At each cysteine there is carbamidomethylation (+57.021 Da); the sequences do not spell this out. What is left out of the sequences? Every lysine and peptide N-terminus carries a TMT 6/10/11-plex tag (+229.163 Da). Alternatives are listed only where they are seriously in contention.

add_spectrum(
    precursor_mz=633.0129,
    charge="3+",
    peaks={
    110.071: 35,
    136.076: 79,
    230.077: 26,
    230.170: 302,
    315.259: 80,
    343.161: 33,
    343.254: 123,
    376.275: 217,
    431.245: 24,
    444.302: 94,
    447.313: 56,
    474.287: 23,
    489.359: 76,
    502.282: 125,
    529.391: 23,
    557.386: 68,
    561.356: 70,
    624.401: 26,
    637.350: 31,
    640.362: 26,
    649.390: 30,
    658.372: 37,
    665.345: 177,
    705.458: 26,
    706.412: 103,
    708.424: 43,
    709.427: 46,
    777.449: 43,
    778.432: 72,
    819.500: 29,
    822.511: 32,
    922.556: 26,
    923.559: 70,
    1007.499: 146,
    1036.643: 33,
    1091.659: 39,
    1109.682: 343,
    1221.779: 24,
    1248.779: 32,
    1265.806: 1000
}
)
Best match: SNAYLNDLAGCIK - 0.99
Modifications: only the fixed ones; Elemental formula: C77[13C]8H139N19[15N]2O25S; Theoretical neutral mass: 1896.0181 Da; Precursor mass error: -0.6 ppm; Matched intensity: 38%; Backbone bonds with an ion: 10 of 12; Protein match: Aldehyde dehydrogenase 1A1 (ALDH1A1, P00352); Order not shown by the fragments: S1-N2, N6-D7
Fragment matches:
230.170  intact tag
376.275  y1
665.345  b4
1007.499  b7
502.282  b3
706.412  y4
136.076  Imm-Y
489.359  y2
778.432  b5
777.449  y5
343.161  int LND
637.350  a4
649.390  y3
431.245  b2
474.287  a3

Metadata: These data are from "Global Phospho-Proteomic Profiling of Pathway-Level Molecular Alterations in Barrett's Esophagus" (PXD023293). Species of origin: Homo sapiens. Sample conditions: material: esophageal biopsy; multiplexed: Barrett's esophagus, paired adjacent normal and non-Barrett's control biopsies. Cleaved with trypsin. MS used: Q Exactive HF-X. Processing: isotope clusters collapsed and converted to charge 1; other peaks left as measured.